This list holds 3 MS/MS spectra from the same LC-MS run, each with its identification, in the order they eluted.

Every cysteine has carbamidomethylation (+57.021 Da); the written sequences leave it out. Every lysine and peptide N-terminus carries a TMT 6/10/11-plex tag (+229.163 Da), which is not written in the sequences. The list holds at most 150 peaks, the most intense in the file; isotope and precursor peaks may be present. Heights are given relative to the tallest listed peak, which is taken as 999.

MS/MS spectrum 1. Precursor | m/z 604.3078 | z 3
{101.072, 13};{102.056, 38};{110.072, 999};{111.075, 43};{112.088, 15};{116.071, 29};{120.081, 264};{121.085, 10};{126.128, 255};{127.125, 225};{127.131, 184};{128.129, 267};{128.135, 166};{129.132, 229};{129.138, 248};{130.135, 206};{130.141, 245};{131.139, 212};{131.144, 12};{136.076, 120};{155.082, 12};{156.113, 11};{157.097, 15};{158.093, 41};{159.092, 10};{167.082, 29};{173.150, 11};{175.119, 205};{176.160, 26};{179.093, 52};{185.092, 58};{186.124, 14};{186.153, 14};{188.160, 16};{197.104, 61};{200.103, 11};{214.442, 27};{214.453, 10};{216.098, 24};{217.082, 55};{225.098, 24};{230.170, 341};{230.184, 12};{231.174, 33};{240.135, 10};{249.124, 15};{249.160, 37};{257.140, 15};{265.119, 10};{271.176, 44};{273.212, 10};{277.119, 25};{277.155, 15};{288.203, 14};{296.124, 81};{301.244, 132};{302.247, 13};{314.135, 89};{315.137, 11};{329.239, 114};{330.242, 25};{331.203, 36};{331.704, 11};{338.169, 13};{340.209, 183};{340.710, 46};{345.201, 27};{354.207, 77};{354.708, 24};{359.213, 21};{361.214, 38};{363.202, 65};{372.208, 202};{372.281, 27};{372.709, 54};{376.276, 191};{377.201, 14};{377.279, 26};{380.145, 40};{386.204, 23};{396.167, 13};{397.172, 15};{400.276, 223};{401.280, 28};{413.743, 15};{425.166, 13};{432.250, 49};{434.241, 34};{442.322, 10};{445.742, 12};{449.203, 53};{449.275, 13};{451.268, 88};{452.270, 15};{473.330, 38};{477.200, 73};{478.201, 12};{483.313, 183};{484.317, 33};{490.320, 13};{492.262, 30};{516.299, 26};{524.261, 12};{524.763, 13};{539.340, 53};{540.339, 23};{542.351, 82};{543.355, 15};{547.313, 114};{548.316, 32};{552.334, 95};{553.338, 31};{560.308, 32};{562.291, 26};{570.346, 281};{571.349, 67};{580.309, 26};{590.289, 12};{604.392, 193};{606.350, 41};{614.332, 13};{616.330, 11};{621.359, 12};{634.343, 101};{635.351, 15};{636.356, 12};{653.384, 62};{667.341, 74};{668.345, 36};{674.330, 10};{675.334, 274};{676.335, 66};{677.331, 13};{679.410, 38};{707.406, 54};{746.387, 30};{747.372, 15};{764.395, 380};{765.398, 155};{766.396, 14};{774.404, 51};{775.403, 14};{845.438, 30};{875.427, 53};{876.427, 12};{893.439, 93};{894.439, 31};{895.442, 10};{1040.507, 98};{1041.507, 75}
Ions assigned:
m/z 175.12: y1 +R
m/z 288.20: y2 +I
m/z 451.27: y3 +Y
m/z 580.31: y4 +E
m/z 667.34: y5 +S
m/z 764.40: y6 +P
m/z 893.44: y7 +E
m/z 1040.51: y8 +F
m/z 329.24: b1 +V
m/z 400.28: b2 +A
m/z 547.31: b3 +M(ox)
m/z 634.34: b4 +S
m/z 386.20: b5(2+) +H
m/z 524.26: b7(2+) +FE
m/z 158.09: y1-NH3
m/z 271.18: y2-NH3
m/z 434.24: y3-NH3
m/z 746.39: y6-H2O
m/z 747.37: y6-NH3
m/z 875.43: y7-H2O
m/z 483.31: b3-CH4SO
m/z 570.35: b4-CH4SO
m/z 616.33: b4-H2O
m/z 707.41: b5-CH4SO
m/z 377.20: b5-H2O(2+)
m/z 301.24: a1
m/z 372.28: a2
m/z 606.35: a4
m/z 157.10: internal PS-CO
m/z 167.08: internal PS-H2O
m/z 185.09: internal PS
m/z 197.10: internal SH-CO
m/z 217.08: internal SE
m/z 225.10: internal SH
m/z 249.12: internal FE-CO
m/z 249.16: internal YI-CO
m/z 277.12: internal FE
m/z 277.16: internal YI
m/z 296.12: internal EPS-H2O
m/z 314.14: internal EPS
m/z 380.15: internal SEY
m/z 477.20: internal PSEY
m/z 102.06: imm E
m/z 110.07: imm H
m/z 112.09: imm R-NH3
m/z 120.08: imm F
m/z 136.08: imm Y
m/z 230.17: whole tag
m/z 126.13: reporter ion
m/z 127.13: reporter ion
m/z 127.13: reporter ion
m/z 128.13: reporter ion
m/z 128.14: reporter ion
m/z 129.13: reporter ion
m/z 129.14: reporter ion
m/z 130.14: reporter ion
m/z 130.14: reporter ion
m/z 131.14: reporter ion
m/z 131.14: reporter ion
m/z 111.08: imm H isotope
m/z 121.09: imm F isotope
m/z 231.17: whole tag isotope
m/z 302.25: a1 isotope
m/z 315.14: internal EPS isotope
m/z 330.24: b1 isotope
m/z 401.28: b2 isotope
m/z 452.27: y3 isotope
m/z 478.20: internal PSEY isotope
m/z 484.32: b3-CH4SO isotope
m/z 524.76: b7(2+) isotope
m/z 548.32: b3 isotope
m/z 571.35: b4-CH4SO isotope
m/z 635.35: b4 isotope
m/z 636.36: b4 2nd isotope
m/z 668.35: y5 isotope
m/z 765.40: y6 isotope
m/z 766.40: y6 2nd isotope
m/z 876.43: y7-H2O isotope
m/z 894.44: y7 isotope
m/z 895.44: y7 2nd isotope
m/z 1041.51: y8 isotope
Leading candidate: VAM(ox)SHFEPSEYIR
Probability: 99%
Precursor error: +5.1 ppm
Intensity explained: 74%
Bond coverage: 12 of 12
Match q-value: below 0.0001
Taxon: Mus musculus
Precursor neutral mass: 1809.902 Da
Order not shown by the fragments: none

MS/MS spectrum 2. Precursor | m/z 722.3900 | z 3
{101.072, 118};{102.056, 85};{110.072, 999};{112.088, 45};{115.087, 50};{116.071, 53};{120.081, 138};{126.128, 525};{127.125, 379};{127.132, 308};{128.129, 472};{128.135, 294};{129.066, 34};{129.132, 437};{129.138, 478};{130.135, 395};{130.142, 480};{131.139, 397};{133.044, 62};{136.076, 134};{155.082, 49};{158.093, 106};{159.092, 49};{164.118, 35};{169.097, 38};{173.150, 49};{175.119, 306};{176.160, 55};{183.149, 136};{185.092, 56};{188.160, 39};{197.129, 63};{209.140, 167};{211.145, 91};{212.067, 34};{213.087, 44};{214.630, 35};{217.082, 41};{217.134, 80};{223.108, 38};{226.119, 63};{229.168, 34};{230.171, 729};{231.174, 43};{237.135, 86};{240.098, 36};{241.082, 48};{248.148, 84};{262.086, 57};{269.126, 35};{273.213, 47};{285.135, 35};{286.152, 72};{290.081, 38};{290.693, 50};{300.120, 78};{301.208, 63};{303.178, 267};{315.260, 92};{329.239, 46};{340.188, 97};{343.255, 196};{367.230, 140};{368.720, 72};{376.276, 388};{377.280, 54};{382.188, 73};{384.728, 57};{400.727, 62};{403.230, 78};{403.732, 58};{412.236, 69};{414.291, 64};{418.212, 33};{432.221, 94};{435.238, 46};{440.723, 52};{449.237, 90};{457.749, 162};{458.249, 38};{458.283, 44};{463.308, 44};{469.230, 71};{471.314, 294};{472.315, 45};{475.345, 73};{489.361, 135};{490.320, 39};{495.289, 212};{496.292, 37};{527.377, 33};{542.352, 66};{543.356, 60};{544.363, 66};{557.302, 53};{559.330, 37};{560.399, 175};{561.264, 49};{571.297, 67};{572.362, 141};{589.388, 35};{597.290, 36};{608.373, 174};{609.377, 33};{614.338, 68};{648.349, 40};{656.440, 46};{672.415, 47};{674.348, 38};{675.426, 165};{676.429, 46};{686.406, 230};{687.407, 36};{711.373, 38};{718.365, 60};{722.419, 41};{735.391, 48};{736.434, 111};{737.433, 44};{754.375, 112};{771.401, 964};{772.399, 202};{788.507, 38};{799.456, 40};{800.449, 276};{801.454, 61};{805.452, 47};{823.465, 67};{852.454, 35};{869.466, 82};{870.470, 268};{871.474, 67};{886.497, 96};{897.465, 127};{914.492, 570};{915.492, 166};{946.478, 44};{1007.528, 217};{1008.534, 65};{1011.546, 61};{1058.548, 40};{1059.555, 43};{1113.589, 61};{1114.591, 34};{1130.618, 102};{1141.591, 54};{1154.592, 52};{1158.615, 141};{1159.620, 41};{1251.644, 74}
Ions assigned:
m/z 175.12: y1 +R
m/z 303.18: y2 +Q
m/z 432.22: y3 +E
m/z 561.26: y4 +E
m/z 674.35: y5 +I
m/z 771.40: y6 +P
m/z 870.47: y7 +V
m/z 1007.53: y8 +H
m/z 1154.59: y9 +F
m/z 1251.64: y10 +P
m/z 343.26: b1 +I
m/z 471.31: b2 +Q
m/z 572.36: b3 +T
m/z 686.41: b4 +N
m/z 800.45: b5 +N
m/z 914.49: b6 +N
m/z 1011.55: b7 +P
m/z 1158.62: b8 +F
m/z 158.09: y1-NH3
m/z 286.15: y2-NH3
m/z 754.38: y6-NH3
m/z 852.45: y7-H2O
m/z 897.47: b6-NH3
m/z 1141.59: b8-NH3
m/z 315.26: a1
m/z 544.36: a3
m/z 886.50: a6
m/z 1130.62: a8
m/z 183.15: internal PI-CO
m/z 197.13: internal VP
m/z 209.14: internal HV-CO
m/z 211.15: internal PI
m/z 237.14: internal HV
m/z 285.14: internal FH
m/z 340.19: internal PIE
m/z 382.19: internal PFH
m/z 469.23: internal PIEE
m/z 597.29: internal PIEEQ
m/z 101.07: imm Q
m/z 102.06: imm E
m/z 110.07: imm H
m/z 112.09: imm R-NH3
m/z 120.08: imm F
m/z 230.17: whole tag
m/z 126.13: reporter ion
m/z 127.13: reporter ion
m/z 127.13: reporter ion
m/z 128.13: reporter ion
m/z 128.14: reporter ion
m/z 129.13: reporter ion
m/z 129.14: reporter ion
m/z 130.14: reporter ion
m/z 130.14: reporter ion
m/z 131.14: reporter ion
m/z 231.17: whole tag isotope
m/z 472.32: b2 isotope
m/z 687.41: b4 isotope
m/z 772.40: y6 isotope
m/z 801.45: b5 isotope
m/z 871.47: y7 isotope
m/z 915.49: b6 isotope
m/z 1008.53: y8 isotope
m/z 1159.62: b8 isotope
Leading candidate: IQTNNNPFHVPIEEQR
Probability: 90%
Precursor error: +11.7 ppm
Intensity explained: 70%
Bond coverage: 15 of 15
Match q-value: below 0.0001
Taxon: Mus musculus
Precursor neutral mass: 2164.148 Da
Order not shown by the fragments: none
Probably mixed in: HQIQSYTCEIDALK [z=3] - y1 376.28, y2 489.36, b2 495.29, y3 560.40, b3 608.37, y4 675.43, b4 736.43, y5 788.51, b5 823.47

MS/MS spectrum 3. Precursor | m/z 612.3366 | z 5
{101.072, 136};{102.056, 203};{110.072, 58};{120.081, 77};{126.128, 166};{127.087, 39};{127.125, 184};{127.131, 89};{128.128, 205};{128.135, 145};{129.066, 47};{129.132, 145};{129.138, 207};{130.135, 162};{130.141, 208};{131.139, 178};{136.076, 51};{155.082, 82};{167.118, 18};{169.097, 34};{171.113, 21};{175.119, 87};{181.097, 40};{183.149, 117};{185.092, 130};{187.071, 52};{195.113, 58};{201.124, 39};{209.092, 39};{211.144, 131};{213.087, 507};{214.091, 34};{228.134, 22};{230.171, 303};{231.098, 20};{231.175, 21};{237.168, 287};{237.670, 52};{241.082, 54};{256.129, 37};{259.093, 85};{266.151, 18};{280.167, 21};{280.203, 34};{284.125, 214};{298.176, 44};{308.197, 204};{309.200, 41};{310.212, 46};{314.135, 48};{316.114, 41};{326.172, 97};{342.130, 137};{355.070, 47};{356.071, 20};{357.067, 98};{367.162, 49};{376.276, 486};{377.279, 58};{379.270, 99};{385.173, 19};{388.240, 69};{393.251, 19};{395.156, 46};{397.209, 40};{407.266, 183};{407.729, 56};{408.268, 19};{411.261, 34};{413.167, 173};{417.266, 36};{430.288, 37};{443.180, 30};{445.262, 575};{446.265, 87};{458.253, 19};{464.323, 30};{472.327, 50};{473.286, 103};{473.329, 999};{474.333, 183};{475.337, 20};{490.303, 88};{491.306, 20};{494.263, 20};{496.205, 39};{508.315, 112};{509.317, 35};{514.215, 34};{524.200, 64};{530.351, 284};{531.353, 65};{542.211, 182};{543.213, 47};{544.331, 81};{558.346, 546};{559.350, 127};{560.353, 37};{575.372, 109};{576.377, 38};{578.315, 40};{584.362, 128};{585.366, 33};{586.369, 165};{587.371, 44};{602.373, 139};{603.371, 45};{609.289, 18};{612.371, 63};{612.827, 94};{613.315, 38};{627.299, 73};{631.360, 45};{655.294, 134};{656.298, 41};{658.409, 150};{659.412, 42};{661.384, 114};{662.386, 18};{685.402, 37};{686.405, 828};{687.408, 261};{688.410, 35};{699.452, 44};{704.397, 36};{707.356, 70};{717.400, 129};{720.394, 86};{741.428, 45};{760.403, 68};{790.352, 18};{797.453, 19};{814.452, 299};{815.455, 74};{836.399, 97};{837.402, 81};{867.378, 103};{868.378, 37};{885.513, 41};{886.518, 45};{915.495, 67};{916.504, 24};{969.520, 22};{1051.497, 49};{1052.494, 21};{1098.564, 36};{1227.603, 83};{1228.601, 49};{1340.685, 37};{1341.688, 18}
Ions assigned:
m/z 376.28: y1 +K
m/z 473.33: y2 +P
m/z 237.17: y2(2+)
m/z 602.37: y3 +E
m/z 717.40: y4 +D
m/z 814.45: y5 +P
m/z 407.73: y5(2+)
m/z 915.50: y6 +T
m/z 458.25: y6(2+)
m/z 661.38: y10(2+)
m/z 388.24: b2 +GT
m/z 445.26: b3 +G
m/z 558.35: b4 +L
m/z 686.41: b5 +Q
m/z 969.52: b8 +PGE
m/z 1098.56: b9 +E
m/z 1227.60: b10 +E
m/z 1340.69: b11 +L
m/z 584.36: y3-H2O
m/z 417.27: a3
m/z 530.35: a4
m/z 658.41: a5
m/z 127.09: internal PG-CO
m/z 155.08: internal PG
m/z 167.12: internal PP-CO
m/z 169.10: internal AP
m/z 171.11: internal GL
m/z 183.15: internal LP-CO
m/z 185.09: internal PD-CO
m/z 187.07: internal GE
m/z 195.11: internal PP
m/z 201.12: internal VT
m/z 211.14: internal LP
m/z 213.09: internal PD
m/z 231.10: internal EE-CO
m/z 241.08: internal EE-H2O
m/z 259.09: internal EE
m/z 266.15: internal APP
m/z 280.17: internal VTP-H2O
m/z 284.13: internal PGE
m/z 298.18: internal VTP
m/z 308.20: internal PPL
m/z 310.21: internal PLV
m/z 314.14: internal TPD
m/z 316.11: internal GEE
m/z 326.17: internal LPD
m/z 342.13: internal PDE
m/z 397.21: internal PDIA
m/z 407.27: internal PPLV
m/z 411.26: internal PLVT
m/z 413.17: internal PGEE
m/z 443.18: internal TPDE
m/z 494.26: internal PDIAP
m/z 508.32: internal PPLVT
m/z 542.21: internal PGEEE
m/z 655.29: internal PGEEEL
m/z 101.07: imm Q
m/z 102.06: imm E
m/z 230.17: whole tag
m/z 126.13: reporter ion
m/z 127.13: reporter ion
m/z 127.13: reporter ion
m/z 128.13: reporter ion
m/z 128.14: reporter ion
m/z 129.13: reporter ion
m/z 129.14: reporter ion
m/z 130.14: reporter ion
m/z 130.14: reporter ion
m/z 131.14: reporter ion
m/z 214.09: internal PD isotope
m/z 231.18: whole tag isotope
m/z 237.67: y2(2+) isotope
m/z 309.20: internal PPL isotope
m/z 377.28: y1 isotope
m/z 408.27: internal PPLV isotope
m/z 446.27: b3 isotope
m/z 474.33: y2 isotope
m/z 475.34: y2 2nd isotope
m/z 509.32: internal PPLVT isotope
m/z 531.35: a4 isotope
m/z 543.21: internal PGEEE isotope
m/z 559.35: b4 isotope
m/z 560.35: b4 2nd isotope
m/z 585.37: y3-H2O isotope
m/z 603.37: y3 isotope
m/z 656.30: internal PGEEEL isotope
m/z 659.41: a5 isotope
m/z 687.41: b5 isotope
m/z 688.41: b5 2nd isotope
m/z 815.46: y5 isotope
m/z 916.50: y6 isotope
m/z 1228.60: b10 isotope
m/z 1341.69: b11 isotope
Leading candidate: GTGLQPGEEELPDIAPPLVTPDEPK
Probability: 99%
Precursor error: +4.7 ppm
Intensity explained: 80%
Bond coverage: 15 of 24
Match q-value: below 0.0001
Taxon: Mus musculus
Precursor neutral mass: 3056.647 Da
Order not shown by the fragments: G1-T2, P6-E8, P12-A15, P16-V19

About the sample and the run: The sample is from Mus musculus. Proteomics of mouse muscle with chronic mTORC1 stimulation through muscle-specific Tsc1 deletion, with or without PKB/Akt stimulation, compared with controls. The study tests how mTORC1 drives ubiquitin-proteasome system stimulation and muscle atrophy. Conditions of this sample: material: skeletal muscle. Cleaved with trypsin. The spectra were recorded on Q Exactive HF.